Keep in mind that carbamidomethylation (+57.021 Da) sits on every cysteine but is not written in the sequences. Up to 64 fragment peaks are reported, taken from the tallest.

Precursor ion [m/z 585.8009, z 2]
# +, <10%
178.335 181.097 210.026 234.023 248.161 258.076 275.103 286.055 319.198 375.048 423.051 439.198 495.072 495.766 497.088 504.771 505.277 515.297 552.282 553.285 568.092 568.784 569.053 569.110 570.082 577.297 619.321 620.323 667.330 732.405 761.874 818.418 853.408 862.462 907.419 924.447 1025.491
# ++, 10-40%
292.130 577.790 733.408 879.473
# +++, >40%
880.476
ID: YQFLNWATK (0.99)
Mods: none
Monoisotopic mass: 1169.5869 Da
Explained intensity: 30%
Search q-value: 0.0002
Source protein: Aconitate hydratase A (acnA, P63433)
Protein positions: 157-165
Marked peaks: 879.473 is y(7); 292.130 is b(2); 732.405 is y(6); 619.321 is y(5); 439.198 is b(3); 275.103 is b(2)-NH3; 505.277 is y(4); 552.282 is b(4); 248.161 is y(2); 319.198 is y(3)

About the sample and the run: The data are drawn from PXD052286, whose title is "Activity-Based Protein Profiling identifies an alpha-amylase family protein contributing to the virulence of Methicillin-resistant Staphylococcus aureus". Sample: Staphylococcus aureus. Live cells labelled with biotinylated probes (2 µM) or DMSO, lysed in RIPA, streptavidin enrichment, on-bead trypsin digestion, C18 cleanup; nanoLC C18 60 min gradient, Orbitrap Exploris 480 DDA Top20; Proteome Discoverer 2.5. Sample details: strain: USA300 JE2; material: cells; medium: tryptic soy agar with 100 mM MgCl2; time: 24 h growth; extract: streptavidin enrichment of probe-labelled proteins. The protease used was trypsin. Peptide fragmentation: CID.